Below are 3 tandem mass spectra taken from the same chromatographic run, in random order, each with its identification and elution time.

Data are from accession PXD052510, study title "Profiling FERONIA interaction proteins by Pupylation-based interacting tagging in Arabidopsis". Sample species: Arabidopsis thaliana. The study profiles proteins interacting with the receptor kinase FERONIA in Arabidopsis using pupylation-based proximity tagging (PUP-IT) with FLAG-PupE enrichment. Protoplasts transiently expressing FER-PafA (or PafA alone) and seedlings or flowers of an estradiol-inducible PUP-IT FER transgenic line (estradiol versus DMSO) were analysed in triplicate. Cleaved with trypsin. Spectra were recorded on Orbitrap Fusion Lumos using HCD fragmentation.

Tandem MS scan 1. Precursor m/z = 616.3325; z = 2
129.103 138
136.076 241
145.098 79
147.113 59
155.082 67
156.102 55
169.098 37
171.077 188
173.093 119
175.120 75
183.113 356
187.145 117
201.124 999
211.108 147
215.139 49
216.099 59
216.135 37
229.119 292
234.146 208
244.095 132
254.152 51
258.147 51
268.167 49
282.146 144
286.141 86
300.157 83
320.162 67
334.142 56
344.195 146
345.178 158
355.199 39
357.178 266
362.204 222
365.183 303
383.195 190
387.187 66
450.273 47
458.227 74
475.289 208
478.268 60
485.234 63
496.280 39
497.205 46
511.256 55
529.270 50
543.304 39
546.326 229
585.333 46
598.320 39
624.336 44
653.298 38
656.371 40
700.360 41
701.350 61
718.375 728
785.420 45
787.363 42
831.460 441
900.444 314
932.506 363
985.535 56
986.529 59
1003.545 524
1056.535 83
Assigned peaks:
m/z 129.103: y1-18
m/z 145.098: int. AT-28
m/z 147.113: y1
m/z 155.082: int. AT-18
m/z 173.093: int. AT
m/z 187.145: int. TL-28
m/z 201.124: a2
m/z 211.108: b2-18
m/z 215.139: int. TL
m/z 216.099: int. QS
m/z 216.135: y2-18
m/z 229.119: b2
m/z 234.146: y2
m/z 244.095: int. D(+57.02)A
m/z 258.147: int. LD(+57.02)-28
m/z 282.146: b3-18
m/z 286.141: int. LD(+57.02)
m/z 300.157: b3
m/z 344.195: y3-18
m/z 345.178: y3-17
m/z 357.178: int. LD(+57.02)A
m/z 362.204: y3
m/z 383.195: b4-18
m/z 387.187: int. TLD(+57.02)
m/z 458.227: int. ATLD(+57.02)
m/z 475.289: y4
m/z 485.234: int. D(+57.02)ALQ
m/z 496.280: b5-18
m/z 546.326: y5
m/z 700.360: y6-18
m/z 701.350: y6-17
m/z 718.375: y6
m/z 831.460: y7
m/z 932.506: y8
m/z 985.535: y9-18
m/z 986.529: y9-18 13C
m/z 1003.545: y9
Ranked matches:
1. EVATLD(+57.02)ALQSK | fairly confident
Retention time: 22.2 min

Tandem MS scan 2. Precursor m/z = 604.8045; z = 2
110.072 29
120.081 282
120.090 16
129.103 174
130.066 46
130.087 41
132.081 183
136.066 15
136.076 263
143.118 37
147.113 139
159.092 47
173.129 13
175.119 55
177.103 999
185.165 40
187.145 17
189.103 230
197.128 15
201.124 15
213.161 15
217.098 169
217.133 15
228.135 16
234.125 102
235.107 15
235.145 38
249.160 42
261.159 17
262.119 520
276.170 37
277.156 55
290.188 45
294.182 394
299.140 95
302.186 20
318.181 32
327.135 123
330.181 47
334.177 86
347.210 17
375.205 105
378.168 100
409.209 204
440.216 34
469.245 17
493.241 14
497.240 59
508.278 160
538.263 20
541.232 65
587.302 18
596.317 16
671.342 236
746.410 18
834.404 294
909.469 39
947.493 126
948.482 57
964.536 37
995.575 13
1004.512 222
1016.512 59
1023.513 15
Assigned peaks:
m/z 120.081: imm. F
m/z 129.103: y1-18
m/z 130.087: y1-17
m/z 136.076: imm. Y
m/z 147.113: y1
m/z 177.103: a1
m/z 234.125: a2
m/z 262.119: b2
m/z 276.170: y2-18
m/z 277.156: y2-17
m/z 294.182: y2
m/z 299.140: int. YY-28
m/z 327.135: int. YY
m/z 334.177: int. GLY
m/z 347.210: a3
m/z 375.205: b3
m/z 378.168: int. YVD
m/z 409.209: y3
m/z 440.216: int. LYY
m/z 497.240: int. GLYY
m/z 508.278: y4
m/z 538.263: b4
m/z 541.232: int. YYVD
m/z 671.342: y5
m/z 834.404: y6
m/z 947.493: y7
m/z 1004.512: y8
Ranked matches:
1. (+57.02)-FGLYYVDFK | fairly confident
Retention time: 33.4 min

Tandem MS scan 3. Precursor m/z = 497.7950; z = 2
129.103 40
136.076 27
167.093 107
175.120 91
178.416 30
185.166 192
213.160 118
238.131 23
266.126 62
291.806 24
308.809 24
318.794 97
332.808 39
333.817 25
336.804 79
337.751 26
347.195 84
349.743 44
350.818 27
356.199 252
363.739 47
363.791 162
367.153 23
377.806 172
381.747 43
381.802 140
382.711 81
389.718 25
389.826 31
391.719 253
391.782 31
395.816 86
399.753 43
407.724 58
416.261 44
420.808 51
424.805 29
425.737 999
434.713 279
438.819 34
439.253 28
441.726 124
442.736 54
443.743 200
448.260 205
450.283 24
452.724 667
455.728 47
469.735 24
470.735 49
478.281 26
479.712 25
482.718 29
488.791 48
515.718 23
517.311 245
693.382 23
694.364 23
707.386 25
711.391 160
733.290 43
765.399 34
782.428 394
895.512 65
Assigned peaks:
m/z 175.120: y1
m/z 185.166: a2
m/z 213.160: b2
m/z 347.195: y5-18^2+
m/z 356.199: y5^2+
m/z 382.711: y6-18^2+
m/z 391.719: y6^2+
m/z 416.261: y3
m/z 439.253: y7-18^2+
m/z 448.260: y7^2+
m/z 450.283: a4
m/z 478.281: b4
m/z 488.791: parent-18^2+
m/z 517.311: y4
m/z 693.382: y5-18
m/z 694.364: y5-17
m/z 707.386: b6
m/z 711.391: y5
m/z 765.399: y6-17
m/z 782.428: y6
m/z 895.512: y7
Ranked matches:
1. VLAH(+57.02)TQIR | fairly confident
Retention time: 13.1 min